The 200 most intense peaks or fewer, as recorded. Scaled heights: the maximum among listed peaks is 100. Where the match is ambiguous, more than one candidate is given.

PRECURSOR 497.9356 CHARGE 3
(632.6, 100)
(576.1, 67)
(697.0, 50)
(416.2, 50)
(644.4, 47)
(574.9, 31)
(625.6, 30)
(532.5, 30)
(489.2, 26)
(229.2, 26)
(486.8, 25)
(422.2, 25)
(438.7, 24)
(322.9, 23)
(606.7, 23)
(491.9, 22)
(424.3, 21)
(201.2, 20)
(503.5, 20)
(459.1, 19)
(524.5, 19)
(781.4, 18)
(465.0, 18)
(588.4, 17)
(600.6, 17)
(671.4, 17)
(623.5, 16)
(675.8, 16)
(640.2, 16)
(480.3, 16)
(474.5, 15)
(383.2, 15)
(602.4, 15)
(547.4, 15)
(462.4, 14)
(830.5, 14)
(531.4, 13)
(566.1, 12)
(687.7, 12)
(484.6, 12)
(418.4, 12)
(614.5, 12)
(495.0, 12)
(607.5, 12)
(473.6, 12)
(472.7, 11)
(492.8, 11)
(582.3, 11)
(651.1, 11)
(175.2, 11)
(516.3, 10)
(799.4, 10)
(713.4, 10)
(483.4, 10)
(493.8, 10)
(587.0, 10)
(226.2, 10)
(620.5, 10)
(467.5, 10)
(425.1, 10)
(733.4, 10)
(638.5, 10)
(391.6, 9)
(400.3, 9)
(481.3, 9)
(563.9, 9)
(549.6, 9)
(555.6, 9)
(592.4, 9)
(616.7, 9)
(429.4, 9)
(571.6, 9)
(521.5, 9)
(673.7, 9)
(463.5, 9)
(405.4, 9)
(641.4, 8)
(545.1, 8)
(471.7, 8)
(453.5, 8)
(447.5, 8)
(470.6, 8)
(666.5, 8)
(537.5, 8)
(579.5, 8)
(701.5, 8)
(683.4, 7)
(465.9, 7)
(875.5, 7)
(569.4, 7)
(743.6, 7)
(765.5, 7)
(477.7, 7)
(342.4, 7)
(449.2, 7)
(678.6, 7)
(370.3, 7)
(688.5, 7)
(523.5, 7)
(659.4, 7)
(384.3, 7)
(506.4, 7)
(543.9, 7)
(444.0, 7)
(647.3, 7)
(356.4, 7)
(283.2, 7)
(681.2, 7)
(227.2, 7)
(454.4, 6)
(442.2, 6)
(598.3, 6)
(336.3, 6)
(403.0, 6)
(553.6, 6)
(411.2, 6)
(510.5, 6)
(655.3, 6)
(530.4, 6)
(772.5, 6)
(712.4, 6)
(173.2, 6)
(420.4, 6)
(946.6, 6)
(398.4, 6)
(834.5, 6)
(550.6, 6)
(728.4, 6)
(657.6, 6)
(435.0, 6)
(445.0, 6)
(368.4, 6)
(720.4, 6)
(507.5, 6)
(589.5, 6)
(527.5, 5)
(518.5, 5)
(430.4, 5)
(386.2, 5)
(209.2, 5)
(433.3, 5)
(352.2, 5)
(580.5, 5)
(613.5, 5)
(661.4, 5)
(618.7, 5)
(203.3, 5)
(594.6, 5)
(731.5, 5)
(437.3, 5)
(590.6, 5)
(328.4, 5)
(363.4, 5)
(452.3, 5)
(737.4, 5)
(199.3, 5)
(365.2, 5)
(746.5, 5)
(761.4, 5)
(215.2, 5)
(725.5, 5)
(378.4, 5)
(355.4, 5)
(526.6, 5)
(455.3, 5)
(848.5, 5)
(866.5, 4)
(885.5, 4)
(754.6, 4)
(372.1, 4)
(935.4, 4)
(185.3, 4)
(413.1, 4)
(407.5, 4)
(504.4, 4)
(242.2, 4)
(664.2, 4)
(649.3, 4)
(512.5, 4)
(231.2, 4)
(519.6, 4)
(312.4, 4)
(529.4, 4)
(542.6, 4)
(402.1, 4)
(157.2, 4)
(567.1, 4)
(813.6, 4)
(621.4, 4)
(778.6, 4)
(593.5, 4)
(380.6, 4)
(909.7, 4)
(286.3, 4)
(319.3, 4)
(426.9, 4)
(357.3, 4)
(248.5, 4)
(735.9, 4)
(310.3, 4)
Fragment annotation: 632.6 y(12)^2+; 576.1 y(11)^2+; 697.0 y(13)^2+; 644.4 y(6); 532.5 y(10)^2+; 229.2 b(2); 201.2 a(2); 781.4 y(7); 547.4 y(5); 418.4 y(4); 473.6 b(9)^2+; 175.2 y(1); 391.6 y(7)^2+; 429.4 b(4); 909.7 y(8)
Call: VELSGPKHPEGVSR (very high)
Modified residues: none
Formula: C64H106N20O21
Error: +0.6 ppm
Share of listed intensity explained: 21%
Bond coverage: 10 of 13
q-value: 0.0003
Organism: Pogona vitticeps
Residues the ladder does not order: G5-P6, G11-S13

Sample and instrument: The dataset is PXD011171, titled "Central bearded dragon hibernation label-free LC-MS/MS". Sample origin: Pogona vitticeps. The digestion used trypsin. The instrument in this experiment was Orbitrap Fusion Lumos. Expect fragment mass errors of up to 0.5 m/z.